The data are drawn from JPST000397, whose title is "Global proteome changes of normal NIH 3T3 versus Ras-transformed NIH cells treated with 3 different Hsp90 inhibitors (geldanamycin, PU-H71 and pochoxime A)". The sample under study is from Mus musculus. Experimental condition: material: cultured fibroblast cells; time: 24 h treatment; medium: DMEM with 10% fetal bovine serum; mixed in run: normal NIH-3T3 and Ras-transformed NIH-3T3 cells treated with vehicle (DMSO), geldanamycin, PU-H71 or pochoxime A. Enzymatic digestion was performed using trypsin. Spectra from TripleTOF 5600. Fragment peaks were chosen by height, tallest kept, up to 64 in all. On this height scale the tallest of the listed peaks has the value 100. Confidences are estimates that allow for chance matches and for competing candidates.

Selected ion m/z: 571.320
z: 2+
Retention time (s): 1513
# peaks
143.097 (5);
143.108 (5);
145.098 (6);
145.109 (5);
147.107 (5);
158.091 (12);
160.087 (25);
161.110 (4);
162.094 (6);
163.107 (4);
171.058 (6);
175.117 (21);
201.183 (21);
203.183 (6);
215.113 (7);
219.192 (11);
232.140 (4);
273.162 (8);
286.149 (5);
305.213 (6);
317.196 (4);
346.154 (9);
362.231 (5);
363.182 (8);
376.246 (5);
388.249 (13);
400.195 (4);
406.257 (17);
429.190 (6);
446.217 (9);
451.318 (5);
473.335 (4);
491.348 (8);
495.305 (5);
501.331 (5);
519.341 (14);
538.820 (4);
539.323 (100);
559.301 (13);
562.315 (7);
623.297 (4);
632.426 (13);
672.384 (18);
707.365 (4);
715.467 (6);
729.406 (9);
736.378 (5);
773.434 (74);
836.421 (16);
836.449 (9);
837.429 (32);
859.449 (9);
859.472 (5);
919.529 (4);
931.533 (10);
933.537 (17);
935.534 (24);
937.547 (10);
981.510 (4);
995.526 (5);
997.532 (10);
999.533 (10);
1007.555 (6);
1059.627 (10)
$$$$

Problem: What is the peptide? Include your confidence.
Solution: [iTRAQ8plex]-TILM[Oxidation]MGR - 95% or [iTRAQ8plex]-TILMM[Oxidation]GR - 5%

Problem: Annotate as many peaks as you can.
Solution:
175.117 y1+
232.140 y2+
363.182 y3+
623.297 y5+
736.378 y6+
406.257 b1+
519.341 b2+
632.426 b3+
158.091 y1-NH3+
215.113 y2-NH3+
346.154 y3-NH3+
446.217 y4-CH4SO+
559.301 y5-CH4SO+
672.384 y6-CH4SO+
501.331 b2-H2O+
715.467 b4-CH4SO+
491.348 a2+
539.323 p-CH4SO++
562.315 p-H2O++
305.213 tag ion

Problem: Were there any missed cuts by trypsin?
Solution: None.

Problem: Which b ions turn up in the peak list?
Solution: b1, b2 and b3.